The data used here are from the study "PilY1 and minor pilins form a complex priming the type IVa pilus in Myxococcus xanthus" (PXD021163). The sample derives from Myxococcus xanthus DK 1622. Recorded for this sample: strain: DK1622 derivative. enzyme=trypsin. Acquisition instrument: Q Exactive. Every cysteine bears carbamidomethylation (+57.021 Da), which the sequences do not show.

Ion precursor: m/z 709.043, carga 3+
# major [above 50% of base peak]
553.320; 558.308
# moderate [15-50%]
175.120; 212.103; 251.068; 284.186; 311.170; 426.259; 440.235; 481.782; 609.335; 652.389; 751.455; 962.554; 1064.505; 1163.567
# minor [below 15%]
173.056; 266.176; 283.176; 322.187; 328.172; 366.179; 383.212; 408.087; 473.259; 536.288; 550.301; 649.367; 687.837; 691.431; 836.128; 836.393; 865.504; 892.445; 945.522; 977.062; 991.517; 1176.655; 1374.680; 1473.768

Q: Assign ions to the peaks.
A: y1 at 175.12 | y3 at 383.21 | y4 at 440.24 | y5 at 553.32 | y6 at 652.39 | y7 at 751.46 | y8 at 865.50 | y9 at 962.55 | y9^2 at 481.78 | y11 at 1176.66 | b2 at 173.06 | b9 at 836.39 | b11 at 1064.51 | b12 at 1163.57 | b14 at 1374.68 | b14^2 at 687.84 | y5-NH3 at 536.29 | y9-NH3 at 945.52 | internal-PN at 212.10 | internal-VPN at 311.17 | internal-LAH at 322.19 | internal-HID at 366.18

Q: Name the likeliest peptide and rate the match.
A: GDGGEVLAHIDVPNVVIGAHR
Match confidence: 0.99
Alternatives: n/a

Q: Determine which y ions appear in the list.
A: y1, y3, y4, y5, y6, y7, y8, y9 and y11.

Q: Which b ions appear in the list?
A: b2, b9, b11, b12 and b14.

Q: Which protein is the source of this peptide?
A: Right handed beta helix domain-containing protein (MXAN_1632, Q1DBT9), residues 146 to 166.

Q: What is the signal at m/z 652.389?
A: It is y6 at m/z 652.389: the last 6 residues (VIGAHR), charge 1+.